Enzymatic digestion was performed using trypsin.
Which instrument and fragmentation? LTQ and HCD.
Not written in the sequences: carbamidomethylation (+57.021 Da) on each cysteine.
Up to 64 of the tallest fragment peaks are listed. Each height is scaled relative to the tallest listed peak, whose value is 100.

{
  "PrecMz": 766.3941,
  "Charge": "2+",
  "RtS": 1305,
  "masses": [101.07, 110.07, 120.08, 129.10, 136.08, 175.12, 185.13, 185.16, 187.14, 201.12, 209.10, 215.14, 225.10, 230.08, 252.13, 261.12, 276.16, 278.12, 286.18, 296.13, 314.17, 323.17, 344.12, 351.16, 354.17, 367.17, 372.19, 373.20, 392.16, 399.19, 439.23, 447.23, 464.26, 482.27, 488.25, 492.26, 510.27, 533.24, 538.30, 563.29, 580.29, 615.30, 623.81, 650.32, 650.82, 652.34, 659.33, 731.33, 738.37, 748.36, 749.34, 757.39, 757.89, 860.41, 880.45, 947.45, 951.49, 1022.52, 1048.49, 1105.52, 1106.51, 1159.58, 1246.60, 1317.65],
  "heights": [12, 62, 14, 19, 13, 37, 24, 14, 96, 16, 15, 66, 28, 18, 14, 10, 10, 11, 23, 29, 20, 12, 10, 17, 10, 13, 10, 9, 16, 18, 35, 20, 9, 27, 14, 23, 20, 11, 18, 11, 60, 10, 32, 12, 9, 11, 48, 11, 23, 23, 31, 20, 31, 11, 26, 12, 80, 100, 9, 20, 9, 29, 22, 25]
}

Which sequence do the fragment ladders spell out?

Neutral mass 1530.774 Da (precursor m/z 766.3941, 2+).

With water plus a proton (19.018) as the starting point, the y ladder from the C-terminus reads:
y1 175.12: +156.10 = R
y2 276.16: +101.04 = T
y3 439.23: +163.07 = Y
y4 538.30: +99.07 = V
y(n) 880.45: +342.15 = residues not identified by this step
y(n) 951.49: +71.04 = A
y(n) 1022.52: +71.03 = A
y(n) 1159.58: +137.06 = H
y(n) 1246.60: +87.02 = S
y(n) 1317.65: +71.05 = A
From the last y ion to the whole peptide (MH+): 214.13 = a gap (could be L/I + T, in either order)

The b ladder begins at 1.007 (a proton) and is read from the N-terminus:
b2 215.14: +214.13 = a gap (could be L/I + T, in either order)
b3 286.18: +71.04 = A
b4 373.20: +87.02 = S
b5 510.27: +137.07 = H
b7 652.34: +142.07 = a gap consistent with A + A

From these steps alone: [214.13 Da]ASHAA[342.15 Da]VYTR.

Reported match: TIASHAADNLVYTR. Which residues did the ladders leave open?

The gap of 214.13 is TI, calculated 214.132.
The gap of 342.15 is DNL, calculated 342.154.
The whole peptide comes to 1530.779 Da, against 1530.774 measured.

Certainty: 99%
Matched peaks: 110.07 = imm H, 136.08 = imm Y, 175.12 = y1, 185.13 = internal IA, 187.14 = a2, 209.10 = internal HA, 215.14 = b2, 225.10 = internal SH, 230.08 = internal DN, 276.16 = y2, 286.18 = b3, 296.13 = internal ASH, 367.17 = internal ASHA, 373.20 = b4, 439.23 = y3, 482.27 = a5, 492.26 = b5-18, 510.27 = b5, 538.30 = y4, 563.29 = b6-18, 580.29 = y10^2, 615.30 = y11-17^2, 623.81 = y11^2, 650.32 = y12-18^2, 650.82 = y12-17^2, 652.34 = b7, 659.33 = y12^2, 757.39 = precursor-18^2, 757.89 = precursor-17^2, 880.45 = y7, 951.49 = y8, 1022.52 = y9, 1159.58 = y10, 1246.60 = y11, 1317.65 = y12